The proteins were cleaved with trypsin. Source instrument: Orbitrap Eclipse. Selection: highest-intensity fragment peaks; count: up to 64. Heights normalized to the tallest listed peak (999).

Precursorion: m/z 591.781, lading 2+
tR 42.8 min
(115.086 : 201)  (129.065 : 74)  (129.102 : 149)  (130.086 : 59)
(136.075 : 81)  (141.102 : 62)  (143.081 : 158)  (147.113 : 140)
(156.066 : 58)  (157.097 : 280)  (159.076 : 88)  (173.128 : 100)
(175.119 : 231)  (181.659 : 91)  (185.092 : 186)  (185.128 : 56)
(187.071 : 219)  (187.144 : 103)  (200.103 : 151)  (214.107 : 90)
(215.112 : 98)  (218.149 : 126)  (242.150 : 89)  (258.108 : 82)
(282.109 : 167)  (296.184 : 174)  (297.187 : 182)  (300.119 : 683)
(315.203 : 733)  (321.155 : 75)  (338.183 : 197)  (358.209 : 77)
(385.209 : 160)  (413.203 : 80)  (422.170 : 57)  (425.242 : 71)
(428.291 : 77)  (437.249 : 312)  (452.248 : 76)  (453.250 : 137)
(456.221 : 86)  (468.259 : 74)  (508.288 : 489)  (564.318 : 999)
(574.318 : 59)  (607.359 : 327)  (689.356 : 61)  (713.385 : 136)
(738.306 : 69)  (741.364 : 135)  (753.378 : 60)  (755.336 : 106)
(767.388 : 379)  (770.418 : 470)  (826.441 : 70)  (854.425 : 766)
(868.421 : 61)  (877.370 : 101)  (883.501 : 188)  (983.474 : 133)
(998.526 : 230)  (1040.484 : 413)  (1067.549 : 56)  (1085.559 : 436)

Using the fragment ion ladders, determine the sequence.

Precursor (2+) at m/z 591.781: neutral mass 1181.547 Da.

y-ion ladder, read starting at the C-terminus, from H2O plus a proton (19.018):
y1 175.119: +156.101 = R
y2 338.183: +163.064 = Y
y3 437.249: +99.066 = V
y4 508.288: +71.039 = A
y5 607.359: +99.071 = V
y6 767.388: +160.029 = C(+57.02)
y7 854.425: +87.037 = S
y8 983.474: +129.049 = E
y9 1040.484: +57.010 = G
Last y ion to MH+: 142.07 = possibly A + A

The b ions, taken from the N-terminus, build up from a proton (1.007):
b2 143.081: +142.074 = possibly A + A
b3 200.103: +57.022 = G

Reading, N- to C-terminus: (142.074 Da)GESC(cam)VAVYR (unresolved stretches are given as masses).

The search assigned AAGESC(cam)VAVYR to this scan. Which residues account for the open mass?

142.074 = AA (calculated 142.074)
Whole peptide: calculated 1181.550 Da, measured 1181.547.

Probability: 0.99
Peak annotations: 175.119 = y1 | 338.183 = y2 | 437.249 = y3 | 508.288 = y4 | 607.359 = y5 | 767.388 = y6 | 854.425 = y7 | 983.474 = y8 | 1040.484 = y9 | 143.081 = b2 | 200.103 = b3 | 321.155 = y2-NH3 | 115.086 = a2 | 258.108 = internal AGE | 136.075 = Y immonium